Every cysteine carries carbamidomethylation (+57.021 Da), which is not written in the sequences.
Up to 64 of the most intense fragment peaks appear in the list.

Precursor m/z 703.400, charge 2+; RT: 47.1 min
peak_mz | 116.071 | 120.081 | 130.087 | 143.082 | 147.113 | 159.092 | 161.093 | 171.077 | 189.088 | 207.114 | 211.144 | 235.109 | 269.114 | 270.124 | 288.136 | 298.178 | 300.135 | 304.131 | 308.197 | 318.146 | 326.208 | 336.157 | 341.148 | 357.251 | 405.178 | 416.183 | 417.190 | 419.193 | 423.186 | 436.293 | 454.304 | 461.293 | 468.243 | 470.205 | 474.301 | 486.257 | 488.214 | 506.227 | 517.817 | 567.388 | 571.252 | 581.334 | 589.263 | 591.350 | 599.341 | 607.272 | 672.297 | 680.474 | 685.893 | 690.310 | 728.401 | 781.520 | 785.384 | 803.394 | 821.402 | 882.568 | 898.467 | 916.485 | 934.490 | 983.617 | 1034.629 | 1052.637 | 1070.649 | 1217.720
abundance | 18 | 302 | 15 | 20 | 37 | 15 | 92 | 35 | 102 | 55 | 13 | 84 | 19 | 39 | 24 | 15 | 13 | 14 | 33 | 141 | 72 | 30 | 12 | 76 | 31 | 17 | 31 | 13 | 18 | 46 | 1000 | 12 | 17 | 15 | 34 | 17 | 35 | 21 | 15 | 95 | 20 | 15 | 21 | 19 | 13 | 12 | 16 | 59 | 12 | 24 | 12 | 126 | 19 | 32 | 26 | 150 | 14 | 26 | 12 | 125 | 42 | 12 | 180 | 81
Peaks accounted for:
454.304 y4
120.081 imm F
1070.649 y10
882.568 y8
318.146 b3-H2O
781.520 y7
983.617 y9
189.088 b2
567.388 y5
161.093 a2
235.109 int(SF)
1217.720 y11
357.251 y3
680.474 y6
207.114 int(SF-CO)
436.293 y4-H2O
147.113 y1
171.077 b2-H2O
308.197 int(LPP)
405.178 b4-H2O
336.157 b3
821.402 b8-H2O
506.227 b5-H2O
423.186 b4
130.087 y1-NH3
211.144 int(LP)
934.490 b9-H2O
1052.637 y10-H2O
607.272 b6-H2O
Proposed sequence: TSFSTTTLLPPIK
How sure: 99%
Modified residues: none
Elemental formula: C65H108N14O20
Intensity explained: 80%
Backbone bonds with an ion: 10 of 12
Source protein: Interleukin-17 receptor B (IL17RB, Q9NRM6)
Species: Homo sapiens
Precursor neutral mass: 1404.785 Da

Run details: Sample origin: Homo sapiens. Enzymatic digestion was performed using trypsin. The experiment used HCD for fragmentation.